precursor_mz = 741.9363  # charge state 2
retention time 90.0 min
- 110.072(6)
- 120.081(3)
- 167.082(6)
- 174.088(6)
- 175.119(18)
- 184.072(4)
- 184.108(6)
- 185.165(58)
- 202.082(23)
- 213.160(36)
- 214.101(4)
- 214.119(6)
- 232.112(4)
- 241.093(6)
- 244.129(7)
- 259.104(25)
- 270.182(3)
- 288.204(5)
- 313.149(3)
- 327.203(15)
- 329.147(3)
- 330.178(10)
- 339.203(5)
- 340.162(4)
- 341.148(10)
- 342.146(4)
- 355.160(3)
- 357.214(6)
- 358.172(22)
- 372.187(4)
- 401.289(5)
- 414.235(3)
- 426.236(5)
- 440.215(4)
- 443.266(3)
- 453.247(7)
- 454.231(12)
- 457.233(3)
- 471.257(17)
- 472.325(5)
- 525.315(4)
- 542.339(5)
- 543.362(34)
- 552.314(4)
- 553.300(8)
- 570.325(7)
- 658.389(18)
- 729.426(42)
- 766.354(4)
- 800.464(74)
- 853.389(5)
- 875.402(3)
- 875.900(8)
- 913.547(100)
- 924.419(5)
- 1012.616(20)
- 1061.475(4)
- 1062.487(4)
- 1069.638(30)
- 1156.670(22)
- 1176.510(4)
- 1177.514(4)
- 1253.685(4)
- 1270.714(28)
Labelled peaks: 174.088: internal NS-CO | 175.119: y(1) | 184.072: internal NS-H2O | 185.165: a(2) | 202.082: internal NS | 213.160: b(2) | 214.119: internal VN | 241.093: internal NSG-H2O | 244.129: internal SGV | 259.104: internal NSG | 270.182: internal GVL | 288.204: y(2) | 327.203: b(3) | 329.147: internal AADA | 357.214: internal SGVL | 358.172: internal VNSG | 401.289: y(3) | 414.235: b(4) | 453.247: b(5)-H2O | 454.231: b(5)-NH3 | 471.257: b(5) | 472.325: y(4) | 543.362: y(5) | 552.314: b(6)-H2O | 553.300: b(6)-NH3 | 570.325: b(6) | 658.389: y(6) | 729.426: y(7) | 800.464: y(8) | 913.547: y(9) | 1012.616: y(10) | 1069.638: y(11) | 1156.670: y(12) | 1253.685: y(13)-NH3 | 1270.714: y(13)
Call: LVNSGVLAADAALLR
Confidence: firm, 99%
Modifications: none
Chemical formula: C65H115N19O20
Calculated mass: 1481.8566 Da
Precursor error: +1.0 ppm
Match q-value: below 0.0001
Organism: Paracoccus denitrificans
Observed mass: 1481.858 Da
Residues whose order the peaks leave open: L1-V2

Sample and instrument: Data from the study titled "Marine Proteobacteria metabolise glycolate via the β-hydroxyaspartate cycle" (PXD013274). Organism: Paracoccus denitrificans PD1222. Experimental condition: strain: PD1222; material: cells; time: mid-exponential phase; extract: SDS lysate, tryptic peptides (SP3). Digestion protease: trypsin. The instrument used was Q Exactive.